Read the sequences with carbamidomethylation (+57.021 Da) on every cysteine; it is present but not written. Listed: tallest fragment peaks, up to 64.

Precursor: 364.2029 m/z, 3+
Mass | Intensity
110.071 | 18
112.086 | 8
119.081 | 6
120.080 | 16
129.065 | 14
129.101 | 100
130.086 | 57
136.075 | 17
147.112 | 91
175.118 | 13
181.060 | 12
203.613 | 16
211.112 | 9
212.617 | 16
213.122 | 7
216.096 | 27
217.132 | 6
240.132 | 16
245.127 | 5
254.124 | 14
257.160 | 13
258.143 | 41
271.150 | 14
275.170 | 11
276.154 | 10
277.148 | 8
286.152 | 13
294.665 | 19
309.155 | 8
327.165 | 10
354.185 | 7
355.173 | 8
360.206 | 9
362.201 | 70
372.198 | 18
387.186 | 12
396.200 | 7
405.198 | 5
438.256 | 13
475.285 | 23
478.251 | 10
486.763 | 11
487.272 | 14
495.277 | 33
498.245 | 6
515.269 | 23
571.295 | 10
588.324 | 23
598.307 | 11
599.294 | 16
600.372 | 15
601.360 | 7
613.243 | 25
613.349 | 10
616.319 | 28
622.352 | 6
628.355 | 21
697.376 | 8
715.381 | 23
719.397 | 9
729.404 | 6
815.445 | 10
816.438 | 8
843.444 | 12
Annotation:
- y1 +K, 147.11
- y2 +Q, 275.17
- y3 +S, 362.20
- y4 +I, 475.29
- y5 +F, 622.35
- y6++ +P, 360.21
- y7++ +R, 438.26
- y8++ +N, 495.28
- b2 +TN, 216.10
- b3 +R, 372.20
- b5 +PF, 616.32
- b6 +I, 729.40
- b7 +S, 816.44
- y1-H2O, 129.10
- y1-NH3, 130.09
- y2-H2O, 257.16
- y2-NH3, 258.14
- y8-NH3++, 486.76
- b3-H2O, 354.19
- b3-NH3, 355.17
- b5-H2O, 598.31
- b5-NH3, 599.29
- a5, 588.32
- int. PF-CO, 217.13
- int. PF, 245.13
- int. NR, 271.15
- int. NRPF, 515.27
- imm R-NH3, 112.09
- imm F, 120.08
Likeliest peptide: TNRPFISQK (prob. 0.99)
Molecular formula: C48H79N15O14
Calculated monoisotopic mass: 1089.5931 Da
Precursor error: -5.7 ppm
Explained intensity: 62%
Backbone bonds with an ion: 8 of 8
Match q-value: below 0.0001
Protein: Polycomb protein EED (EED, O75530)
Position in protein: 285-293
Measured neutral mass: 1089.587 Da
Residues the ladder does not order: none

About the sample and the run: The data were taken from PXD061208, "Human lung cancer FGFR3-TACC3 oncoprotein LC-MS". The specimen is from Homo sapiens. The study looks for interaction partners that may mediate oncogenesis driven by the FGFR3-TACC3 fusion in lung cancer. FLAG immunoprecipitates from A549 cells expressing FGFR3 or one of two FGFR3-TACC3 fusion variants (FTS, FTL) were analysed by label-free quantitative proteomics. RIPA lysis, anti-FLAG M2 bead immunoprecipitation, FASP trypsin digestion; nanoLC (C18, 60 min gradient) on Orbitrap Exploris 480 with FAIMS (-40/-60 V), DDA HCD, label-free. Recorded for this sample: strain: A549; material: cell lysate immunoprecipitate; extract: anti-FLAG immunoprecipitation. Cleaved with trypsin. Acquisition: HCD on Orbitrap Exploris 480.